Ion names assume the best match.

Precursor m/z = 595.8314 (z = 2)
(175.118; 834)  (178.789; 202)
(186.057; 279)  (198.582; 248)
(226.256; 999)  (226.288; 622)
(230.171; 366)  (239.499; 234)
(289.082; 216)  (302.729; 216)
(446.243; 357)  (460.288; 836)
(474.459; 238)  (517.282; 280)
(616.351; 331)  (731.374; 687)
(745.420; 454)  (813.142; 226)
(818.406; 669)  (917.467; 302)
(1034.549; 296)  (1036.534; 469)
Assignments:
  175.118 y1
  230.171 whole tag
  446.243 b2
  460.288 y4
  517.282 b3
  616.351 b4
  731.374 b5
  745.420 y7
  818.406 b6
  917.467 b7
Best hit: [TMT6plex]-TDAVDSVVR, probability 0.99
PTMs: a TMT 6/10/11-plex tag on the N-terminus; Formula: C47[13C]4H88N13[15N]O18; Calculated mass: 1189.6506 Da; Precursor error: -1.9 ppm; Bond coverage: 7 of 8; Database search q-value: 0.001; From protein: Staphylococcal nuclease domain-containing protein 1 (SND1, Q7KZF4); Location: 811-819; Organism: Homo sapiens; Stretches of unproven order: T1-D2

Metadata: Organism of origin: Homo sapiens. Recorded for this sample: strain: SaOS-2; material: osteosarcoma cells; tmt mix: MST4 overexpression and empty vector control, three replicates each. For digestion, trypsin was used. Instrument: Orbitrap Fusion, HCD.